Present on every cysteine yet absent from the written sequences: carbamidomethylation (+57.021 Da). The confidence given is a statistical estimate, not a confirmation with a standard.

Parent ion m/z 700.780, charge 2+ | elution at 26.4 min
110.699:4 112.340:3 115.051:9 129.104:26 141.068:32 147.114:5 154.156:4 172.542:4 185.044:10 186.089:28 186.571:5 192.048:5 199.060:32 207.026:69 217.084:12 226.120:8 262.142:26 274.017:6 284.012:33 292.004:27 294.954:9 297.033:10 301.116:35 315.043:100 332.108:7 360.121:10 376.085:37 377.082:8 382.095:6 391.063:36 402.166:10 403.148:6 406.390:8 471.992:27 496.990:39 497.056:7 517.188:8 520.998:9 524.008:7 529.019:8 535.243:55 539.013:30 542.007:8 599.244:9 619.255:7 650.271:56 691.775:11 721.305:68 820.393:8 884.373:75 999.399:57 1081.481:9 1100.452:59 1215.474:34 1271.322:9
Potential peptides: {"GGADTDYADGSEDK": 0.99}
Chemical formula: C55H81N15O28; Calculated mass: 1399.5375 Da; Bonds covered: 10 of 13; Source protein: Amyloid-beta precursor protein (APP, P05067); Protein positions: 211-224
Peak identities:
  115.05 b2+
  129.10 y1-H2O+
  147.11 y1+
  186.09 b3+
  217.08 int. DT
  262.14 y2+
  301.12 b4+
  402.17 b5+
  403.15 int. ADTD
  517.19 b6+
  535.24 y5+
  599.24 y11-H2O++
  650.27 y6+
  691.78 parent-H2O++
  721.31 y7+
  884.37 y8+
  999.40 y9+
  1100.45 y10+
  1215.47 y11+

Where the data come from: The biological source of the sample is Homo sapiens. Fragmentation by HCD.